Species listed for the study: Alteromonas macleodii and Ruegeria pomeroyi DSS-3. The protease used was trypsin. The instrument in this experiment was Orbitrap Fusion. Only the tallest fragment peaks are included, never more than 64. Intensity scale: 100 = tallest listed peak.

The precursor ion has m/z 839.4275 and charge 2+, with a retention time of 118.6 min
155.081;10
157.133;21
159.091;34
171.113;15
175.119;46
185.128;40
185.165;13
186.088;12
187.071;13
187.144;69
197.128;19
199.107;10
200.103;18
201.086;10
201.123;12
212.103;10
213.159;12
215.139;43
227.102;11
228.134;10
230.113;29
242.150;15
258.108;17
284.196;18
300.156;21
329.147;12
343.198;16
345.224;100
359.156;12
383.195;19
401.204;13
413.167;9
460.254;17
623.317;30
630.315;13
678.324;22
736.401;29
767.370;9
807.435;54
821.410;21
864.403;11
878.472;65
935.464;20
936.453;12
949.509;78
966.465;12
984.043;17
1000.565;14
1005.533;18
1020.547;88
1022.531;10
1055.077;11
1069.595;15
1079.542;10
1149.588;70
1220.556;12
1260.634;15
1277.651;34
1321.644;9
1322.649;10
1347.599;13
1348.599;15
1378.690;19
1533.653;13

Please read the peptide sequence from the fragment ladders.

Converting the precursor at m/z 839.4275 (2+) to neutral mass gives 1676.840 Da.

y ions in order from the C-terminus, measured from water plus a proton (19.018):
y1 175.119: +156.101 = R
y3 345.224: +170.105 = possibly A + V, or G + L/I (order not shown)
y4 460.254: +115.030 = D
y5 623.317: +163.063 = Y
y6 736.401: +113.084 = L/I
y7 807.435: +71.034 = A
y8 878.472: +71.037 = A
y9 949.509: +71.037 = A
y10 1020.547: +71.038 = A
y11 1149.588: +129.041 = E
y12 1277.651: +128.063 = Q
y13 1378.690: +101.039 = T
Gap between the last y ion and the whole peptide (MH+): 299.16 = possibly L/I + W (order not shown)

b series, read from the N-terminus, beginning at a proton (1.007):
b ion 187.071: +186.064 = possibly W, or A + D, or E + G (order not shown)
b ion 300.156: +113.085 = L/I
b ion 401.204: +101.048 = T

These steps get as far as {186.064}LTQEAAAALYD{170.105}R, leaving the gaps open. Mass does not tell L from I, so L stands for either.

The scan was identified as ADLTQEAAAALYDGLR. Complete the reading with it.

186.064: AD, 186.064 by calculation
170.105: GL, 170.106 by calculation
Total: 1676.837 Da calculated, 1676.840 Da from the precursor.

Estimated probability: 0.99
Ion assignments: y1 at 175.119, y3 at 345.224, y4 at 460.254, y5 at 623.317, y6 at 736.401, y7 at 807.435, y8 at 878.472, y9 at 949.509, y10 at 1020.547, y11 at 1149.588, y12 at 1277.651, y13 at 1378.690, b2 at 187.071, b3 at 300.156, b4 at 401.204, b4-H2O at 383.195, internal AL-CO at 157.133, internal GL at 171.113, internal AL at 185.128, internal LT-CO at 187.144, internal LT-H2O at 197.128, internal EA at 201.086, internal TQ-H2O at 212.103, internal LT at 215.139, internal TQ at 230.113, internal QE at 258.108, internal QEA at 329.147, internal LTQ at 343.198, internal TQE at 359.156